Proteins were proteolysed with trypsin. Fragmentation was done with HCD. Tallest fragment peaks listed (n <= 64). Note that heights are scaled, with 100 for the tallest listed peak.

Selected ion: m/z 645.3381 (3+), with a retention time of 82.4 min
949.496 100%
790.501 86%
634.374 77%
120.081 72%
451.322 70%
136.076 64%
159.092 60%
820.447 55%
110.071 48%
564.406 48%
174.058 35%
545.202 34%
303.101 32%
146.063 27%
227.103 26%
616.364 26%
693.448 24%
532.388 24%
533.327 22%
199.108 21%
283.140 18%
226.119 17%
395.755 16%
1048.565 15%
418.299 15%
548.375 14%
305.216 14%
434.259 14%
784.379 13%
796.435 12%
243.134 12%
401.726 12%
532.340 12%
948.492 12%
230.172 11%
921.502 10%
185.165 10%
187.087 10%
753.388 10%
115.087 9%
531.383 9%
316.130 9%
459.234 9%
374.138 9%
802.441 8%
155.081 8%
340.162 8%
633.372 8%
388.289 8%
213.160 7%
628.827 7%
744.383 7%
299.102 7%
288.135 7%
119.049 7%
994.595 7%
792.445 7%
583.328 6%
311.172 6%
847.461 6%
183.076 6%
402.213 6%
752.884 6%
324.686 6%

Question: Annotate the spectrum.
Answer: 451.322 y1 +K[TMTpro] | 564.406 y2 +L | 693.448 y3 +E | 790.501 y4 +P | 395.755 y4^2+ | 994.595 y6 +GF | 174.058 b1 +[Acetyl]-M | 303.101 b2 +E | 374.138 b3 +A | 545.202 b5 +NG | 146.063 a1 | 283.140 int(GPQ) | 340.162 int(GPQG) | 120.081 immonium F | 305.216 intact tag

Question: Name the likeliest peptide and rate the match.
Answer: {"[Acetyl]-MEANGLGPQGFPELK[TMTpro]": 0.99}

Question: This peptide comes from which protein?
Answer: Uroporphyrinogen decarboxylase (UROD, P06132), residues 1 to 15.

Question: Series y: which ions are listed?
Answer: y1, y2, y3, y4 and y6.

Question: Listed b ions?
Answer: b1, b2, b3 and b5.